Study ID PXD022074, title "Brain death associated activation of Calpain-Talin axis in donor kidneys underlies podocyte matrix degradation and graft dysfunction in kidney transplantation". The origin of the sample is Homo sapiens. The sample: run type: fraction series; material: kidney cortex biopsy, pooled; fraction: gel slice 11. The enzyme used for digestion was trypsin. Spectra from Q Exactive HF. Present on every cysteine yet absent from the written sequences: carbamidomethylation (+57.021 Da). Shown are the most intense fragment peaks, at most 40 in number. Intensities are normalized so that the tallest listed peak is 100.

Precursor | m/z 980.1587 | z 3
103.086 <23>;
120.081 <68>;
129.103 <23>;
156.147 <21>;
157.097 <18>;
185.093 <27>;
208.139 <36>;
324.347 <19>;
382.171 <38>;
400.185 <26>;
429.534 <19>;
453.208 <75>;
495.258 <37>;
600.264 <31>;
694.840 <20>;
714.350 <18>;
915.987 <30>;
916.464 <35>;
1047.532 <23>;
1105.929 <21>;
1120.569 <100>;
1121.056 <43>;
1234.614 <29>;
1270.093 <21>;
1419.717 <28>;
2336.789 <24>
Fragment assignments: {"495.258": "y5", "1419.717": "y14", "915.987": "y18(2+)", "1120.569": "y21(2+) +FFD", "1234.614": "y23(2+) +EV", "185.093": "b2 +[Delta:H(2)C(2)]-AS", "400.185": "b4 +NT", "600.264": "b6 +AE", "129.103": "y1-H2O", "382.171": "b4-H2O", "453.208": "b5-H2O", "157.097": "a2", "120.081": "Imm-F"}
Peptide: [Delta:H(2)C(2)]-ASNTAEVFFDGVRVPSENVLGEVGSGFK - 0.40